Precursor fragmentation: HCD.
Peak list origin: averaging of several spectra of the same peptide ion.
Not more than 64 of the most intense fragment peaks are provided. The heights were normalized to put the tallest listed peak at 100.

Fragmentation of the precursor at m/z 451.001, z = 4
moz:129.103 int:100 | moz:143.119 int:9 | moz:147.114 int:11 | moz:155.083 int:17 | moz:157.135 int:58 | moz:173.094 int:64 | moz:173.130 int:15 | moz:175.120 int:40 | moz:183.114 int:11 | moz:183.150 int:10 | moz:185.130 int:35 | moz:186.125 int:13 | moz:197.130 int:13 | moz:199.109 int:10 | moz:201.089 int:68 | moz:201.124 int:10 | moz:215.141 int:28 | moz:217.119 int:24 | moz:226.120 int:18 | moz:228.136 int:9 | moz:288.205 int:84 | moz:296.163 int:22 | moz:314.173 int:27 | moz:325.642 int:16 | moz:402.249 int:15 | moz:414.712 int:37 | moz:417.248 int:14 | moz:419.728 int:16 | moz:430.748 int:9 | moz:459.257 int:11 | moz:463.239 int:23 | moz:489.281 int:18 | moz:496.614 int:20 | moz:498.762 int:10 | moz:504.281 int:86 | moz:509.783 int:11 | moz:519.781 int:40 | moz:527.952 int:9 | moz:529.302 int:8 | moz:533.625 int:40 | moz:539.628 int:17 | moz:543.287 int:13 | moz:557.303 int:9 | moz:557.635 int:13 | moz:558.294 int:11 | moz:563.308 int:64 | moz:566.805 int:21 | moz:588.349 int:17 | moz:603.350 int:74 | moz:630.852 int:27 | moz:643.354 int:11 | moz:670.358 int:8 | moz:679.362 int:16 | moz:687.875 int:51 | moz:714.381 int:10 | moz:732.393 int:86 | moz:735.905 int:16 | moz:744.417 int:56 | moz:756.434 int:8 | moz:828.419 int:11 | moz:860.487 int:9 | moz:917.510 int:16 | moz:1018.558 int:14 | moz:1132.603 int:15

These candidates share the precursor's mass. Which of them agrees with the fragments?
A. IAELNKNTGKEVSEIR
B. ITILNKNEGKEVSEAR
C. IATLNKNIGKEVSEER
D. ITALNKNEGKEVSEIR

Choice A (IAELNKNTGKEVSEIR). How many b and y ions match? 22 for A, 4 for B, 4 for C and 12 for D.

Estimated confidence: 99%
Labelled peaks: 157.135 (a2); 173.094 (int. AE-CO); 175.120 (y1); 185.130 (b2); 186.125 (int. GK); 201.089 (int. AE); 228.136 (int. LN); 288.205 (y2); 296.163 (b3-H2O); 314.173 (b3); 417.248 (y3); 430.748 (y7++); 459.257 (y8++); 496.614 (y13+++); 504.281 (y4); 509.783 (y9++); 539.628 (y14+++); 558.294 (y10-NH3++); 563.308 (y15+++); 566.805 (y10++); 603.350 (y5); 630.852 (y11++); 679.362 (y12-NH3++); 687.875 (y12++); 714.381 (y6-H2O); 732.393 (y6); 735.905 (y13-NH3++); 744.417 (y13++); 860.487 (y7); 917.510 (y8); 1018.558 (y9); 1132.603 (y10)